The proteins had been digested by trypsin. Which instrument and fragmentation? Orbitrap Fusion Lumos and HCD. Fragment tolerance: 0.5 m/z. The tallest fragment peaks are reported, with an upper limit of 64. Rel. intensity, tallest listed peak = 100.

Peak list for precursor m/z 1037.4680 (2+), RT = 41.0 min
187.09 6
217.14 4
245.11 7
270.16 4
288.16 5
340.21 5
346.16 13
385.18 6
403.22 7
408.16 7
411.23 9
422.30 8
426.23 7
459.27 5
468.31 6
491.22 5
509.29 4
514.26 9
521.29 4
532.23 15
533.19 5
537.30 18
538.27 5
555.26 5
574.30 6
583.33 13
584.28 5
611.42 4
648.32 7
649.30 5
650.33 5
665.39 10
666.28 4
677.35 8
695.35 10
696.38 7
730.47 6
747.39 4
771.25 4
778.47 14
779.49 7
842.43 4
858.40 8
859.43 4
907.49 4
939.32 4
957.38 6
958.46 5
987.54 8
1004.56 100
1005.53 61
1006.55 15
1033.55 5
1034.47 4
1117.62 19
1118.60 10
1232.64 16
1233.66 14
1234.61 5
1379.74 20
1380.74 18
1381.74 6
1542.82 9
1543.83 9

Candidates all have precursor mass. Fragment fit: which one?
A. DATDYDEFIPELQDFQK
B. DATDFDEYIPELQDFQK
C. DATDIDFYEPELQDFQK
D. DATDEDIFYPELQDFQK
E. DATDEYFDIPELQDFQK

E, that is, DATDEYFDIPELQDFQK. The b and y ion matches total 11 for A, 11 for B, 11 for C, 12 for D and 17 for E.

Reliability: high
Peak annotations:
- 422.30: y3
- 537.30: y4
- 665.39: y5
- 778.47: y6
- 907.49: y7
- 1004.56: y8
- 1117.62: y9
- 1232.64: y10
- 1379.74: y11
- 1542.82: y12
- 187.09: b2
- 288.16: b3
- 403.22: b4
- 532.23: b5
- 695.35: b6
- 842.43: b7
- 957.38: b8
- 648.32: y5-NH3
- 987.54: y8-NH3
- 270.16: b3-H2O
- 385.18: b4-H2O
- 514.26: b5-H2O
- 677.35: b6-H2O
- 939.32: b8-H2O
- 533.19: b5+i
- 538.27: y4+i
- 666.28: y5+i
- 779.49: y6+i
- 1005.53: y8+i
- 1118.60: y9+i
- 1233.66: y10+i
- 1380.74: y11+i
- 1543.83: y12+i